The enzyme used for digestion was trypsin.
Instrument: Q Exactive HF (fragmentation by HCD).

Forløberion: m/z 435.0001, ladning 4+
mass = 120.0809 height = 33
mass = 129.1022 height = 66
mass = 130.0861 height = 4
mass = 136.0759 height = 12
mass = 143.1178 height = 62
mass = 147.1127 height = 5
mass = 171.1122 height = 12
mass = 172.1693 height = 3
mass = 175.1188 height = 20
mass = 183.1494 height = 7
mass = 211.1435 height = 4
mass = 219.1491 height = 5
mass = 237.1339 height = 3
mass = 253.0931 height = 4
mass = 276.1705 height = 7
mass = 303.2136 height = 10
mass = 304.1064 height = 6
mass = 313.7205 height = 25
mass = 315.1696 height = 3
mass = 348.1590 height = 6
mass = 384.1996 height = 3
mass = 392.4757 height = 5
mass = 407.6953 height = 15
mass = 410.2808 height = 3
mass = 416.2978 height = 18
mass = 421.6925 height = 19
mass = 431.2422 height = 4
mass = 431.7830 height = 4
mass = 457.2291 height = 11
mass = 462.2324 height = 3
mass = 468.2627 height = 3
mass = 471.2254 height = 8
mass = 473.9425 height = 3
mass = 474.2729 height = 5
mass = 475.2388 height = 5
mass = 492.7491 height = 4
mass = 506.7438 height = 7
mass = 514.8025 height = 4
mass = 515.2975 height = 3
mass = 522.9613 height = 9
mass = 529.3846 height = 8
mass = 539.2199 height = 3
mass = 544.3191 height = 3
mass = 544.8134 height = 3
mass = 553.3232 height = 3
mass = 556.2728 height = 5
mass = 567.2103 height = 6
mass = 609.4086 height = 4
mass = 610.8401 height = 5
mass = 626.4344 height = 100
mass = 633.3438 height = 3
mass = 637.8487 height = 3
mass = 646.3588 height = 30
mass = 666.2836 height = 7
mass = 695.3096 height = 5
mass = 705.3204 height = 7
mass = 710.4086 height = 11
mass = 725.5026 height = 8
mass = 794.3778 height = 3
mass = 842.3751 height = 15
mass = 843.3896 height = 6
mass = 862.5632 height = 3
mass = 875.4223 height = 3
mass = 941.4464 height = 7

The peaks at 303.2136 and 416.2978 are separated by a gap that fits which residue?
Measured gap 113.0842 versus residue mass 113.0841: a match to leucine or isoleucine (L/I).

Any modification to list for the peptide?
No reportable modification.

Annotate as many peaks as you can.
175.1188 is y1 | 303.2136 is y2 | 416.2978 is y3 | 529.3846 is y4 | 626.4344 is y5 | 313.7205 is y5(2+) | 725.5026 is y6 | 862.5632 is y7 | 431.7830 is y7(2+) | 553.3232 is y9(2+) | 610.8401 is y10(2+) | 646.3588 is y11(2+) | 431.2422 is y11(3+) | 710.4086 is y12(2+) | 473.9425 is y12(3+) | 522.9613 is y13(3+) | 392.4757 is y13(4+) | 171.1122 is b2 | 875.4223 is b8 | 506.7438 is b9(2+) | 556.2728 is b10(2+) | 609.4086 is y5-NH3 | 544.3191 is y9-H2O(2+) | 544.8134 is y9-NH3(2+) | 637.8487 is y11-NH3(2+) | 143.1178 is a2 | 183.1494 is internal PI-CO | 211.1435 is internal PI | 237.1339 is internal HV | 253.0931 is internal DH | 276.1705 is internal FK | 462.2324 is internal FKAD | 120.0809 is imm(F) | 474.2729 is y12(3+) isotope

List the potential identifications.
{"AVFKADQDHVPILKR": "very high, 99%"}